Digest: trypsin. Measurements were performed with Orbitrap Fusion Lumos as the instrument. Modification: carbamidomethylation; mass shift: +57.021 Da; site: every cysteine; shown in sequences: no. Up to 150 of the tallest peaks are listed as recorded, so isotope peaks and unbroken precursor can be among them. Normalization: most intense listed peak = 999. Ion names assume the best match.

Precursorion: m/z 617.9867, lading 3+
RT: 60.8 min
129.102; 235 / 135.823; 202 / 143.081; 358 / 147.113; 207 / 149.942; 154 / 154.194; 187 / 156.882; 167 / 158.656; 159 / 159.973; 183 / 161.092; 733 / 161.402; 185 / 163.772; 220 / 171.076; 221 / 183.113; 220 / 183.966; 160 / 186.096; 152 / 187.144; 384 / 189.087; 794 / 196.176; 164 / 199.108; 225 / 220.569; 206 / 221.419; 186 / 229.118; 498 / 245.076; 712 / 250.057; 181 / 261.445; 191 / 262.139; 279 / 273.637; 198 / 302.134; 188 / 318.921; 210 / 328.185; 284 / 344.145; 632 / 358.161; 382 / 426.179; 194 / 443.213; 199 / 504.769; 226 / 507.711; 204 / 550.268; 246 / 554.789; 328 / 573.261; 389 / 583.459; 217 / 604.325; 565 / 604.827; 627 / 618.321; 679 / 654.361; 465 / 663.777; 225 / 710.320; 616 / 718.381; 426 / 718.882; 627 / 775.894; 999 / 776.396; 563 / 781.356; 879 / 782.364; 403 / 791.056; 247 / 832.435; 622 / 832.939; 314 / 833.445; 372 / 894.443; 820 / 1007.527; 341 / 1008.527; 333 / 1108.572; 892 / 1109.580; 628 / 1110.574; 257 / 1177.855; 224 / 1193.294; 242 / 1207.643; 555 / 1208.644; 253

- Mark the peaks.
  129.102 = y1-H2O, 147.113 = y1, 161.092 = a2, 171.076 = b2-H2O, 189.087 = b2, 229.118 = LD internal, 245.076 = DE internal, 262.139 = y2, 328.185 = EVV internal, 344.145 = DEV internal, 358.161 = LDE internal, 443.213 = DEVV internal, 554.789 = y10²⁺, 573.261 = y5, 604.325 = y11²⁺, 604.827 = y11²⁺ M+1, 710.320 = y6, 718.381 = y13²⁺, 718.882 = y13²⁺ M+1, 775.894 = y14²⁺, 776.396 = y14²⁺ M+1, 781.356 = y7, 782.364 = y7 M+1, 832.435 = y15²⁺, 832.939 = y15²⁺ M+1, 833.445 = y15²⁺ M+2, 894.443 = y8, 1007.527 = y9, 1008.527 = y9 M+1, 1108.572 = y10, 1109.580 = y10 M+1, 1110.574 = y10 M+2, 1207.643 = y11, 1208.644 = y11 M+1

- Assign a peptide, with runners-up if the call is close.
  STLDEVVTLLAHSSHDK (almost certain, 99%)

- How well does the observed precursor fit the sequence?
  Computed m/z 617.9864, giving +0.5 ppm error.

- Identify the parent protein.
  Signal transduction histidine-protein kinase BarA (barA, P0AEC7), residues 370 to 386.

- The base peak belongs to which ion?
  The peak at m/z 775.894 is y14²⁺: the last 14 residues (DEVVTLLAHSSHDK), charge 2+.